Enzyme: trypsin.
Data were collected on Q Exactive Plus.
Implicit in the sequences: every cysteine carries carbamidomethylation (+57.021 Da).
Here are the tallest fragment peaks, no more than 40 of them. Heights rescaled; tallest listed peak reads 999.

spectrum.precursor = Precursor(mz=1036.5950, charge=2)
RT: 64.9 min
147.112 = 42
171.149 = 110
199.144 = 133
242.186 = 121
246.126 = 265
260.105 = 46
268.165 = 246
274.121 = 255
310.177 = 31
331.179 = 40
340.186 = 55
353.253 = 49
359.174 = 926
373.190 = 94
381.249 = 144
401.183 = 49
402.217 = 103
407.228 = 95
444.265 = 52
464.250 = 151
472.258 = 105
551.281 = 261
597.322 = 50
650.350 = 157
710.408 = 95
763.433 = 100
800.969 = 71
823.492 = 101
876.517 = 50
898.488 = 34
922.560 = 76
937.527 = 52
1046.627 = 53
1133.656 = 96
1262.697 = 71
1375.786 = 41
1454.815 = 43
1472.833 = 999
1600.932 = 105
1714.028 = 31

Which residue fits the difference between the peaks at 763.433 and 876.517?
Observed 113.084, residue mass 113.084, matched to leucine or isoleucine (L/I).

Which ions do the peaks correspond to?
147.112 (y1), 310.177 (y2), 407.228 (y3), 464.250 (y4), 551.281 (y5), 650.350 (y6), 763.433 (y7), 876.517 (y8), 1046.627 (y10), 1133.656 (y11), 1262.697 (y12), 1375.786 (y13), 1472.833 (y14), 1600.932 (y15), 800.969 (y15^2), 937.527 (y17^2), 199.144 (b2), 359.174 (b3), 472.258 (b4), 1454.815 (y14-18), 171.149 (a2), 331.179 (a3), 444.265 (a4), 242.186 (int. LK), 246.126 (int. CL-28), 260.105 (int. VC), 274.121 (int. CL), 340.186 (int. PLE), 373.190 (int. VCL), 402.217 (int. CLK), 597.322 (int. PLESGL)

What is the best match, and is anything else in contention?
* VVCLKPLESGLLLVSGPYK, 99%

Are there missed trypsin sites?
No, none.

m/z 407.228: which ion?
The peak at m/z 407.228 is y3: the last 3 residues (PYK), charge 1+.